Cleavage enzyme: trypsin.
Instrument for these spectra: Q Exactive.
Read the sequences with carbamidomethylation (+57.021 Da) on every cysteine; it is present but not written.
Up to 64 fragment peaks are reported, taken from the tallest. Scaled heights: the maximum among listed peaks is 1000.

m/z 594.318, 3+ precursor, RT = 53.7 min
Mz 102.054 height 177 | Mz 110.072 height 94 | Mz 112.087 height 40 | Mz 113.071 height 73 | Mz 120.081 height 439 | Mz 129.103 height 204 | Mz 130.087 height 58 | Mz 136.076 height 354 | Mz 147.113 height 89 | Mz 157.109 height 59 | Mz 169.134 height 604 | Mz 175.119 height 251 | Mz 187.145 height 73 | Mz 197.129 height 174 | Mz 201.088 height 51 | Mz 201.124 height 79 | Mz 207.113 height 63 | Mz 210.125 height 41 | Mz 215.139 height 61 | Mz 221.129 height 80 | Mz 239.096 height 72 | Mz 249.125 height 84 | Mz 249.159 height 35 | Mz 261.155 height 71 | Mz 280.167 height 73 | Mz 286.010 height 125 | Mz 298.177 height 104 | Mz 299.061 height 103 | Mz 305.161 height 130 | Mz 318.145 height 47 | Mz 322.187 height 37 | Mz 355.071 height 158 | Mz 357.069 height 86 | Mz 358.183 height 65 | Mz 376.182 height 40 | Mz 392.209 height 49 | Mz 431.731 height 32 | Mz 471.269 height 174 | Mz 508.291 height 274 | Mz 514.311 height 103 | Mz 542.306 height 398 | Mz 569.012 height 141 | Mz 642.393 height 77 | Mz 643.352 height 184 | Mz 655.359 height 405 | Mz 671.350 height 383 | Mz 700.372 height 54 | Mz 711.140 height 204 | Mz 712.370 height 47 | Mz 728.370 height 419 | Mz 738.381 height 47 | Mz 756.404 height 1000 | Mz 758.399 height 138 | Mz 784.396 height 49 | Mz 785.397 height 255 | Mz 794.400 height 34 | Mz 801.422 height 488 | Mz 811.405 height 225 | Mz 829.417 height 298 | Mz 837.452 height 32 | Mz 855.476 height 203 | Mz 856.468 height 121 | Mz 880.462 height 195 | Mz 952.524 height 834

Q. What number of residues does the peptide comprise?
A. Length: 16 residues.

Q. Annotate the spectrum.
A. y1 = 175.12, y2 = 322.19, y4 = 508.29, y5 = 655.36, y6 = 756.40, y7 = 855.48, y8 = 952.52, b3 = 358.18, b4 = 471.27, b5 = 542.31, b6 = 671.35, b7 = 728.37, b8 = 829.42, y1-H2O = 157.11, y2-NH3 = 305.16, y7-H2O = 837.45, b8-H2O = 811.41, a5 = 514.31, a6 = 643.35, a7 = 700.37, a8 = 801.42, int(PV-CO) = 169.13, int(PV) = 197.13, int(AE) = 201.09, int(SL) = 201.12, int(TF-CO) = 221.13, int(TF) = 249.13, int(TPV-H2O) = 280.17, int(TPV) = 298.18, imm(E) = 102.05, imm(R-NH3) = 112.09, imm(F) = 120.08

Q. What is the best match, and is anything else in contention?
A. RNSLAEGTPVTFSVFR, 99%

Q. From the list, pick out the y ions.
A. y1, y2, y4, y5, y6, y7 and y8.

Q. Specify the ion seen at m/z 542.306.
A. Assignment for m/z 542.306: b5, i.e. the first 5 residues (RNSLA), charge 1+.

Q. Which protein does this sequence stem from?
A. NYN domain-containing protein (FUT82_03675, A0A0B7GZI4, Treponema phagedenis), residues 277 to 292.